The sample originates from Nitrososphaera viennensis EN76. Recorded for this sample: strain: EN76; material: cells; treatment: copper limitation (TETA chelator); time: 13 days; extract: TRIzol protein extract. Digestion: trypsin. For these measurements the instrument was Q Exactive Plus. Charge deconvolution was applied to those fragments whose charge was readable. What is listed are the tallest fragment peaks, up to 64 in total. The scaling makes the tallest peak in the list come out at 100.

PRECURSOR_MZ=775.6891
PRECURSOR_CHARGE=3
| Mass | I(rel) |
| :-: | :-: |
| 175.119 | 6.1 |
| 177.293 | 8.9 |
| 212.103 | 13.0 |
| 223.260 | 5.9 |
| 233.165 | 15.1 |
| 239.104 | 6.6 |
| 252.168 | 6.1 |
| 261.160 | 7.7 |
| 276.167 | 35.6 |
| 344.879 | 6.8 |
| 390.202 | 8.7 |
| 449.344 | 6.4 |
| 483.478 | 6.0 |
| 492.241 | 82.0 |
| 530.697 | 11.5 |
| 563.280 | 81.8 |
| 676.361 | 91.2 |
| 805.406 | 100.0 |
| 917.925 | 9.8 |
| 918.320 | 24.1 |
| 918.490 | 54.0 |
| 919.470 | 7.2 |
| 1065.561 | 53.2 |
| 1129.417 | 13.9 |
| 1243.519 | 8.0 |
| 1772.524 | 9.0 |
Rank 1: MDGSDDPAEAASLFLELASETR [0.90]
Modified residues: none; Monoisotopic mass: 2324.0478 Da; Matched intensity: 84%; Bond coverage: 9 of 21; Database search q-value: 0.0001; Source protein: Putative Transcriptional regulator (NVIE_014200, A0A060HK38); Species: Nitrososphaera viennensis; Precursor neutral mass: 2324.045 Da; Order not shown by the fragments: M1-E9, A10-L13, S19-E20
Peak annotations: 805.406 (y7) | 676.361 (y6) | 492.241 (y4) | 563.280 (y5) | 918.490 (y8) | 1065.561 (y9) | 276.167 (y2) | 918.320 (b9) | 233.165 (int(LF-CO)) | 1129.417 (b12-H2O) | 390.202 (int(FLE)) | 261.160 (int(LF)) | 175.119 (y1)